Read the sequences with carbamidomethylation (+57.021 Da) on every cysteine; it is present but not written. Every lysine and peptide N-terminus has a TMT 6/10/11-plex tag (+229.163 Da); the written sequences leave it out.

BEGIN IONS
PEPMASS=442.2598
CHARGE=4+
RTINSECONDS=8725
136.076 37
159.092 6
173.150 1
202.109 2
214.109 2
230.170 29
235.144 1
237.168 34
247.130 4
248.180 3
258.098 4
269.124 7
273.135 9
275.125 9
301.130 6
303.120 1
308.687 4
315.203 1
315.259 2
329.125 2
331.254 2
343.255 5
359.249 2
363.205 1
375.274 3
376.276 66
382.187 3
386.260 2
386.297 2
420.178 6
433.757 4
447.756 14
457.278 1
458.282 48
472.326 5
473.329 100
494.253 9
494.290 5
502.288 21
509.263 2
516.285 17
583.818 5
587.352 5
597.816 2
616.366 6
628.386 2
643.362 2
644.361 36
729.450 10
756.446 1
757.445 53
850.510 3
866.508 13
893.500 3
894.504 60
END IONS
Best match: LDWIHHYVPK
Assignment confidence: high
Mods: only the fixed ones
Formula: C80[13C]8H130N18[15N]2O18
Share of listed intensity explained: 83%
Stretches of unproven order: none
Interpreted peaks:
mz,ion
473.329,y2
376.276,y1
894.504,b5
757.445,b4
458.282,b2
136.076,imm(Y)
644.361,b3
237.168,y2 2+
230.170,tag ion
516.285,b6 2+
447.756,b5 2+
866.508,a5
729.450,a4
273.135,int. HY-CO
275.125,int. HH
301.130,int. HY
159.092,imm(W)
616.366,a3
343.255,b1
247.130,int. HH-CO
315.259,a1
597.816,b7 2+
359.249,y1-NH3

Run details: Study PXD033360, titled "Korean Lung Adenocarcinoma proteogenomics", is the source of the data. organism=Homo sapiens. The sample: material: lung tissue; clinical group: never-smoker lung adenocarcinoma without EGFR or ALK alteration; extract: tryptic peptides, high-pH reversed-phase fraction, global proteome; fraction: 11. Digestion enzyme: trypsin. How were the spectra acquired? On Q Exactive, using HCD.